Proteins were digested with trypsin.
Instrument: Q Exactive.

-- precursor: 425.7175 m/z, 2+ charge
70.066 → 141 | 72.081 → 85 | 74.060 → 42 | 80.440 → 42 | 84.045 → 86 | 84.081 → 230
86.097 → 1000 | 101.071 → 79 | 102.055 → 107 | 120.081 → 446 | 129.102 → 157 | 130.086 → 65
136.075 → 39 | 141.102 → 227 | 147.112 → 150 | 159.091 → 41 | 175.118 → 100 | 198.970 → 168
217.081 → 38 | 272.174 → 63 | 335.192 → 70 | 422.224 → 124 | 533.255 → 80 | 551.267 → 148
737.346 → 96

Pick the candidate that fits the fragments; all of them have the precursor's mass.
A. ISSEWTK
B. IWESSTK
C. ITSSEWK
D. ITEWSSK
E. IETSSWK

IWESSTK, candidate B. Matched b and y ion counts: 2 for A, 5 for B, 2 for C, 2 for D and 2 for E.

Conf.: almost certain
Fragment annotation:
| m/z | ion |
|---|---|
| 86.097 | imm(L/I) |
| 84.081 | imm(K-NH3) |
| 129.102 | y1-H2O |
| 147.112 | y1 |
| 551.267 | y5 |
| 422.224 | y4 |
| 102.055 | imm(E) |
| 737.346 | y6 |
| 84.045 | imm(E-H2O) |
| 533.255 | y5-H2O |
| 335.192 | y3 |
| 130.086 | y1-NH3 |
| 272.174 | a2 |
| 74.060 | imm(T) |
| 159.091 | imm(W) |
| 217.081 | internal-ES |